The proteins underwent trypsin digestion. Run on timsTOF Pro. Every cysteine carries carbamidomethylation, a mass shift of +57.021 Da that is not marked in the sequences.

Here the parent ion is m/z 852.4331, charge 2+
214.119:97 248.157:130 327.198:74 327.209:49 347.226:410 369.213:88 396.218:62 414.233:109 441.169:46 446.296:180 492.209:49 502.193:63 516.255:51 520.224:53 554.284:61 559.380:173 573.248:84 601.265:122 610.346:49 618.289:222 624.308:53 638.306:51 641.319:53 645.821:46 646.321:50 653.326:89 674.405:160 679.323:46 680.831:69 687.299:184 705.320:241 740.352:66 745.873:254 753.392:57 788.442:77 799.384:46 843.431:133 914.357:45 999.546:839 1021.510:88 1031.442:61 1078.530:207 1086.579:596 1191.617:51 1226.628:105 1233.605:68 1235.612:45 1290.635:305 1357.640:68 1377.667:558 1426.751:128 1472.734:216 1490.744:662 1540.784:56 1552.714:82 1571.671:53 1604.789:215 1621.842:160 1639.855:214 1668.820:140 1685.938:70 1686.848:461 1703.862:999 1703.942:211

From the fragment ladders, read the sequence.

The precursor appears at m/z 852.4331 with charge 2+; its neutral mass is 1702.852 Da.

The y ladder begins at 19.018 (water plus a proton) and is read from the C-terminus:
y2 248.157: +229.139 = tentatively K + T, order unknown
y3 347.226: +99.069 = V
y4 446.296: +99.070 = V
y5 559.380: +113.084 = L/I
y6 674.405: +115.025 = D
y7 788.442: +114.037 = N
y9 999.546: +211.104 = tentatively N + P, order unknown
y10 1086.579: +87.033 = S
y11 1233.605: +147.026 = M(+15.99)
y12 1290.635: +57.030 = G
y13 1377.667: +87.032 = S
y14 1490.744: +113.077 = L/I
y15 1604.789: +114.045 = N
Spacing between the final y ion and MH+: 99.07 = V

b series, reading in from the N-terminus, initial value a proton (1.007):
b2 214.119: +213.112 = tentatively G + R, or N + V, order unknown
b3 327.198: +113.079 = L/I
b4 414.233: +87.035 = S
b6 618.289: +204.056 = tentatively G + M(+15.99), order unknown
b7 705.320: +87.031 = S
b? 1357.640: +652.320 = an unread stretch
Remainder from the last b ion to MH+ minus water: 328.21 = an unread stretch

What the steps support is VNLSGM(ox)S[211.104 Da]NDLVV[229.139 Da]; they leave the rest open. L stands for leucine or isoleucine, which have the same mass.

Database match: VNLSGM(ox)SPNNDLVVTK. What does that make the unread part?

- PN: calculated 211.096, observed 211.104
- TK: calculated 229.143, observed 229.139
The whole peptide comes to 1702.856 Da, against 1702.852 measured.

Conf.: 0.99
Ions assigned: [(214.119, "b(2)"), (248.157, "y(2)"), (327.198, "b(3)"), (347.226, "y(3)"), (396.218, "b(4)-18"), (414.233, "b(4)"), (441.169, "int(PNND)"), (446.296, "y(4)"), (559.380, "y(5)"), (601.265, "b(6)-17"), (618.289, "b(6)"), (641.319, "b(7)-64"), (645.821, "y(12)^2"), (646.321, "y(12)^2 isotope"), (653.326, "int(PNNDLV)"), (674.405, "y(6)"), (680.831, "y(13)-17^2"), (705.320, "b(7)"), (745.873, "y(14)^2"), (788.442, "y(7)"), (843.431, "p-18^2"), (999.546, "y(9)"), (1086.579, "y(10)"), (1226.628, "y(12)-64"), (1233.605, "y(11)"), (1290.635, "y(12)"), (1357.640, "b(13)"), (1377.667, "y(13)"), (1426.751, "y(14)-64"), (1472.734, "y(14)-18"), (1490.744, "y(14)"), (1540.784, "y(15)-64"), (1604.789, "y(15)"), (1703.862, "p")]